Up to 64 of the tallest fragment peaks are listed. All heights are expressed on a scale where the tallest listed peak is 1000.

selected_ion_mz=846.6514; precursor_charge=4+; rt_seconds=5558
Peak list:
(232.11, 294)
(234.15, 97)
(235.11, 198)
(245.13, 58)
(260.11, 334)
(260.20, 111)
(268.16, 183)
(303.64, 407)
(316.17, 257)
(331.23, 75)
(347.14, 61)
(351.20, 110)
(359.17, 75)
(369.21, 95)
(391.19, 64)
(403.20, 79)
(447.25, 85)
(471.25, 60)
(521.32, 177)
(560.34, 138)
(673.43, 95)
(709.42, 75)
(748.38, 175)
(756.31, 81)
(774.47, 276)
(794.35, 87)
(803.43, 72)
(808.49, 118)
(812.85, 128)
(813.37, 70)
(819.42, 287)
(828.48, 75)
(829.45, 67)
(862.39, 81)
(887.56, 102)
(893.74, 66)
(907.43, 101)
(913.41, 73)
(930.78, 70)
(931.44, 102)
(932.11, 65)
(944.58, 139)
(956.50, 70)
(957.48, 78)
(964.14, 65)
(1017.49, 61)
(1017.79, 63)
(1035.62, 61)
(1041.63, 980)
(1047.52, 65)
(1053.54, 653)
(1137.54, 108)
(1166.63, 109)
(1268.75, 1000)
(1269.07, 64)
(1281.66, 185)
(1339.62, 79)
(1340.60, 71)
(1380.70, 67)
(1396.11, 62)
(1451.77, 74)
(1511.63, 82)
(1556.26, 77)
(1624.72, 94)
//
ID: FSVC[+57.0215]VLGDQQHC[+57.0215]DEAK[+58.0055]AVDIPHMDIEALK
Chance of being right: 35%
Alternative assignments: something else (confidence 65%)
Measured neutral mass: 3382.576 Da
Assigned peaks:
235.11 → b2
260.20 → y2
316.17 → b3-18
331.23 → y3
347.14 → internal SVC[+57.0215]
359.17 → internal VC[+57.0215]V
819.42 → y7
956.50 → y8
964.14 → y25^3
1017.49 → y26^3
1053.54 → y9
1166.63 → y10
1281.66 → y11
1339.62 → y23^2
1380.70 → y12
1451.77 → y13

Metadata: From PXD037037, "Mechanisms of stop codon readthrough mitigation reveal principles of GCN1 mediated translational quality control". Organisms in this study: Caenorhabditis elegans and Homo sapiens. The protease here was trypsin. MS2 spectra: HCD, acquired on Q Exactive HF.